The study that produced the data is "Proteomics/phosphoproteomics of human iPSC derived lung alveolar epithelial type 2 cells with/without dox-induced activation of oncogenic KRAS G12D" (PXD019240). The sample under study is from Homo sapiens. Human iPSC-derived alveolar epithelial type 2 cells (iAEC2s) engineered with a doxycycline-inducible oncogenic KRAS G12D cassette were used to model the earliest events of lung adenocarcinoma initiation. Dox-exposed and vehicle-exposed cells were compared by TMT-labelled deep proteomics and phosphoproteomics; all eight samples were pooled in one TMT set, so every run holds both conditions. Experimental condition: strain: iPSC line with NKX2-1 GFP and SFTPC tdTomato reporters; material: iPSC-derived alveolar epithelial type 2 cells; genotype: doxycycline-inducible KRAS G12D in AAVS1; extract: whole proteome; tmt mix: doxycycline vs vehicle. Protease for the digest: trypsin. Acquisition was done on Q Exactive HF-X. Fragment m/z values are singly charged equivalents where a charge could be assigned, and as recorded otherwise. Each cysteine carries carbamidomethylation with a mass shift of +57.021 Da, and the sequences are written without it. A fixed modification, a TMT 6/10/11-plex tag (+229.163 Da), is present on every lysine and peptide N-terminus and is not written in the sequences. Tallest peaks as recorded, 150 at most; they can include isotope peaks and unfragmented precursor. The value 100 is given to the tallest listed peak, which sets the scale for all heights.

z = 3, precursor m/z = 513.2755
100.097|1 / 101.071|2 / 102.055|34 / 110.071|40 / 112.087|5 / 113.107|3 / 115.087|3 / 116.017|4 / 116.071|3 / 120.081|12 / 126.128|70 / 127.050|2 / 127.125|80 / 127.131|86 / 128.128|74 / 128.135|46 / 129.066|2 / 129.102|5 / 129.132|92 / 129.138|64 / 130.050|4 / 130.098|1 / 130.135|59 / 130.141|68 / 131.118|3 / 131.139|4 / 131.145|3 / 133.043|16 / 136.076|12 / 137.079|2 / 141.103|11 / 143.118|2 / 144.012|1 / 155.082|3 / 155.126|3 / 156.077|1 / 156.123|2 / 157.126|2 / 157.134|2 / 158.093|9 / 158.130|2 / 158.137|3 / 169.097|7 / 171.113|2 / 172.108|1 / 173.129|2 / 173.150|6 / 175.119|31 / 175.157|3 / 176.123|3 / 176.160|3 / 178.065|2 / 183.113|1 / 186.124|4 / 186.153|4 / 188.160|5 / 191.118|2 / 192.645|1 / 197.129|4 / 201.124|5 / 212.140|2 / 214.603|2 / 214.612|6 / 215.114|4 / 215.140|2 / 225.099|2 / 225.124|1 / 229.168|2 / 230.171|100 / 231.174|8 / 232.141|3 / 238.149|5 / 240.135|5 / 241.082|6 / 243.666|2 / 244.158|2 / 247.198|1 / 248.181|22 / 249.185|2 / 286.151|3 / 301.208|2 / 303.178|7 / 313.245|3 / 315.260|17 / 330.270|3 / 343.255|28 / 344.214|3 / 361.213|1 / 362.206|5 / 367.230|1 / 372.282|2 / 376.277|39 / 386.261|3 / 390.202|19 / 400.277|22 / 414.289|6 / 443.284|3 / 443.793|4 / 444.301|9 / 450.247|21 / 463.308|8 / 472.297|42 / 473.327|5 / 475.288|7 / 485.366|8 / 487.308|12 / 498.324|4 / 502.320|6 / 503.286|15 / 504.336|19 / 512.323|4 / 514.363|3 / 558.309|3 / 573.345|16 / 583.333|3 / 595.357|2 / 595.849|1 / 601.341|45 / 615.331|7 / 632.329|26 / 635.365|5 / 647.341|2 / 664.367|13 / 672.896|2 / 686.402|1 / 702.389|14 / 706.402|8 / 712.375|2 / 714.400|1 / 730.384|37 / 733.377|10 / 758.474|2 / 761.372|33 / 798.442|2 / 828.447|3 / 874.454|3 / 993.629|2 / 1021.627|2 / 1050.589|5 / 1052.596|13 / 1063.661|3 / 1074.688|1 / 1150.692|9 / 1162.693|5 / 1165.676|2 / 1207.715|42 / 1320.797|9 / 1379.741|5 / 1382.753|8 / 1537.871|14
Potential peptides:
* CIEELCQK, secure
Theoretical neutral mass: 1536.8046 Da
Matched intensity: 56%
Cleavages seen: 7 of 7
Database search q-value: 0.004
From protein: Microtubule nucleation factor SSNA1 (SSNA1, O43805)
Organism: Homo sapiens
Measured neutral mass: 1536.805 Da
Order not shown by the fragments: none
Fragment assignments: 230.171 (cleaved tag), 129.132 (reporter), 127.131 (reporter), 127.125 (reporter), 128.128 (reporter), 126.128 (reporter), 130.141 (reporter), 129.138 (reporter), 130.135 (reporter), 128.135 (reporter), 376.277 (y1), 102.055 (immonium E), 761.372 (b4), 632.329 (b3), 504.336 (y2), 390.202 (b1), 133.043 (immonium C(cam)), 503.286 (b2), 664.367 (y3), 487.308 (y2-NH3), 733.377 (a4), 231.174 (cleaved tag 13C), 475.288 (a2), 362.206 (a1), 131.139 (reporter), 874.454 (b5), 131.145 (reporter), 101.071 (immonium Q), 244.158 (y2-NH3^2), 647.341 (y3-NH3)